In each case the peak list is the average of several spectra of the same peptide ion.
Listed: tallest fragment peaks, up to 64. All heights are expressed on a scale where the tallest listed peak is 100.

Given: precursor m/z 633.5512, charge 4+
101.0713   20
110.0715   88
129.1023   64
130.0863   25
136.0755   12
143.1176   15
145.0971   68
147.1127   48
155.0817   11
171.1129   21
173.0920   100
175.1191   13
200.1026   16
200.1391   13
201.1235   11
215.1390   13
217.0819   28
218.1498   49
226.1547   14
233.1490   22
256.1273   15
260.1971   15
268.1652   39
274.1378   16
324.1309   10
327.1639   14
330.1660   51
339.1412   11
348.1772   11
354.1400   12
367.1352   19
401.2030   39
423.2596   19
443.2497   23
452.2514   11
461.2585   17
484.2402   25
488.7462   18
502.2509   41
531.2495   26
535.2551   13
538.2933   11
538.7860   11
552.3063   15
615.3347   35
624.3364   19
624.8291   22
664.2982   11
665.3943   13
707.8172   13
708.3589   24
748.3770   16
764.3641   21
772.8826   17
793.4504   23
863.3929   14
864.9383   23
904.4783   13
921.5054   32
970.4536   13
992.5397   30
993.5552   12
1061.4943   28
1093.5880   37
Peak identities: 110.0715 (Imm-H), 129.1023 (y1-H2O), 330.1660 (internal ISE), 218.1498 (y2), 147.1127 (y1), 1061.4943 (y10), 531.2495 (y10²⁺), 130.0863 (y1-NH3), 443.2497 (internal LISE), 764.3641 (y14²⁺), 101.0713 (Imm-Q), 367.1352 (b3), 863.3929 (y8), 200.1391 (y2-H2O), 970.4536 (y18²⁺), 535.2551 (y5), 707.8172 (y13²⁺), 354.1400 (internal SEH), 339.1412 (a3), 664.2982 (y6), 201.1235 (y2-NH3)
Best match: (+43.01)-ADHPKPDSLISEHPTAQEAMDAK (confidence 85%)
Modified residues: carbamylation on the N-terminus
Molecular formula: C106H167N31O39S
Monoisotopic mass: 2530.1758 Da
Residues the ladder does not order: A1-H3, P4-K5, P6-L9, S11-H13, P14-T15, A16-Q17, A19-D21

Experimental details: The sample is from Escherichia coli. Precursors were fragmented using HCD.